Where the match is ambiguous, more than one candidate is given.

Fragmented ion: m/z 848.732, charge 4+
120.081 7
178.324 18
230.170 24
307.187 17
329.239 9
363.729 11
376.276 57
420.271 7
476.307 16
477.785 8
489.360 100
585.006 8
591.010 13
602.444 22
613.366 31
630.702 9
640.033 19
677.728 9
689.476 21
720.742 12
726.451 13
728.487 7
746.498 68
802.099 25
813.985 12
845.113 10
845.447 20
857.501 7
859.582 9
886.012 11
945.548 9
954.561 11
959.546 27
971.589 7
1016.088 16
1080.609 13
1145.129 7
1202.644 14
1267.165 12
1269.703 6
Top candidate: (+229.16)-VFHILDK(+72.02)DK(+229.16)SGFIEEDELGSILK(+229.16) (prob. 75%)
Precursor neutral mass: 3390.899 Da
Explained peaks: 489.360: y2; 746.498: y5; 376.276: y1; 613.366: b3; 959.546: b12(2+); 802.099: b16(3+); 230.170: whole tag; 602.444: y3; 689.476: y4; 845.447: b17(3+) M+1; 640.033: b12(3+); 307.187: b3(2+); 476.307: b2; 1016.088: b13(2+); 1202.644: b16(2+); 1080.609: b14(2+); 726.451: b4; 591.010: b11(3+); 813.985: b9(2+); 1267.165: b17(2+); 720.742: b14(3+); 886.012: b11(2+); 363.729: b4(2+); 954.561: b6; 845.113: b17(3+); 677.728: b13(3+); 329.239: b1; 859.582: y6; 477.785: b6(2+); 420.271: b5(2+); 1145.129: b15(2+); 857.501: b10(2+); 971.589: y7-NH3; 728.487: y5-H2O; 120.081: imm(F); 1269.703: b8

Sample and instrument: Sample organism: Mus musculus. Sample conditions: strain: C57BL/6J; material: quadriceps muscle; extract: TiO2 phosphopeptide enrichment (acetyl-lysine flow-through); sex: male; mixed groups: young, aged, aged + Corylin, pooled reference. Enzymatic digestion was performed using trypsin. Measurements were performed with Orbitrap Fusion Lumos as the instrument.